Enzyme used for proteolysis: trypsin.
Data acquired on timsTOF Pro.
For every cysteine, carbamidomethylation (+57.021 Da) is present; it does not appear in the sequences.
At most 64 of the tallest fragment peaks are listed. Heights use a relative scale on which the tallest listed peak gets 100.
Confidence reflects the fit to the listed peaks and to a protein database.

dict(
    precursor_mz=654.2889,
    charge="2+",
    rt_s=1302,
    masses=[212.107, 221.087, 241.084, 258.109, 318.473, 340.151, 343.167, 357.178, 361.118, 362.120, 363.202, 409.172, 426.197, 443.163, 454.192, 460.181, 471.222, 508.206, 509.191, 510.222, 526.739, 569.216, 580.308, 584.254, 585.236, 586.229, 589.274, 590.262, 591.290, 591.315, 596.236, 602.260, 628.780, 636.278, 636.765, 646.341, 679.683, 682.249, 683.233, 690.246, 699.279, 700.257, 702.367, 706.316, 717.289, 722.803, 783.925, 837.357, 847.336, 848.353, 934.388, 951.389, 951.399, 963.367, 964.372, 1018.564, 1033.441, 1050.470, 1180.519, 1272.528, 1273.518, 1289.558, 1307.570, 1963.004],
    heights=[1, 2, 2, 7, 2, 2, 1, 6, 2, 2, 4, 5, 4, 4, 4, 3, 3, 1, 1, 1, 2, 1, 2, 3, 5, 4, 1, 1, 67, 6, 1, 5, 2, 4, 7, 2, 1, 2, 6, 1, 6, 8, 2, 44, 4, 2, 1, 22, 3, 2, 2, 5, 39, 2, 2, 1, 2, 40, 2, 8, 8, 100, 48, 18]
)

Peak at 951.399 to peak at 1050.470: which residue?
The spacing of 99.071 matches valine (V), whose residue mass is 99.068.

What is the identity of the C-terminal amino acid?
Arginine (R).

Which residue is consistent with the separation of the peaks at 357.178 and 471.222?
The difference is 114.044, which corresponds to asparagine (N), residue mass 114.043.

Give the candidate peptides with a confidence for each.
- QEVNMDPMSTR	99%

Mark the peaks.
241.084 [b2-NH3]; 258.109 [b2]; 340.151 [b3-NH3]; 357.178 [b3]; 361.118 [int. NMD]; 363.202 [y3]; 454.192 [b4-NH3]; 471.222 [b4]; 584.254 [b5-H2O]; 585.236 [b5-NH3]; 590.262 [y10++]; 591.290 [y5]; 602.260 [b5]; 699.279 [b6-H2O]; 700.257 [b6-NH3]; 706.316 [y6]; 717.289 [b6]; 837.357 [y7]; 934.388 [y8-NH3]; 951.399 [y8]; 1033.441 [y9-NH3]; 1050.470 [y9]; 1307.570 [p]

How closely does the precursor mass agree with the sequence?
Taking 654.2896 as the calculated m/z, the error equals -1.0 ppm.